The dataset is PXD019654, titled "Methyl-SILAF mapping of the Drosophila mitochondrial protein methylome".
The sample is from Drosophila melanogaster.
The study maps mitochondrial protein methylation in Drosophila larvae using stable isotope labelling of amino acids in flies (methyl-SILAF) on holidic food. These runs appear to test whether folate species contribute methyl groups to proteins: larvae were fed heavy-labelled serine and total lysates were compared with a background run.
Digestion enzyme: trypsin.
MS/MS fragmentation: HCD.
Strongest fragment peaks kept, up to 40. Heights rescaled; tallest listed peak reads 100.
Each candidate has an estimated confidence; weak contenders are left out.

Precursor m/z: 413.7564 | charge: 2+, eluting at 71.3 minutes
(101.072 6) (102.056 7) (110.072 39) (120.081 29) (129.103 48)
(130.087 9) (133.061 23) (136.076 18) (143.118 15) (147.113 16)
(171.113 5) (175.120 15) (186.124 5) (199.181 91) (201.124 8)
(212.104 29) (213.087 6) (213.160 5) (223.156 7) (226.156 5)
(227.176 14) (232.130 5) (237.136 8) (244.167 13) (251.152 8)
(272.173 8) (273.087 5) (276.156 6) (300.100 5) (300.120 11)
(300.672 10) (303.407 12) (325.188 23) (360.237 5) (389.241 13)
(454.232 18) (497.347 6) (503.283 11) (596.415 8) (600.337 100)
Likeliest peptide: IIPNLEK [98%]
Error: +2.7 ppm
Intensity explained: 54%
Bond coverage: 5 of 6
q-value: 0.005
From protein: Dimethyladenosine transferase 2, mitochondrial (mtTFB2, Q9VH38)
Species: Drosophila melanogaster
Precursor neutral mass: 825.498 Da
Stretches of unproven order: none
Matched peaks: 102.056 [immonium E], 129.103 [y1-H2O], 130.087 [y1-NH3], 147.113 [y1], 199.181 [a2], 227.176 [b2], 276.156 [y2], 300.672 [y5(2+)], 325.188 [internal IPN], 389.241 [y3], 454.232 [internal PNLE], 503.283 [y4], 600.337 [y5]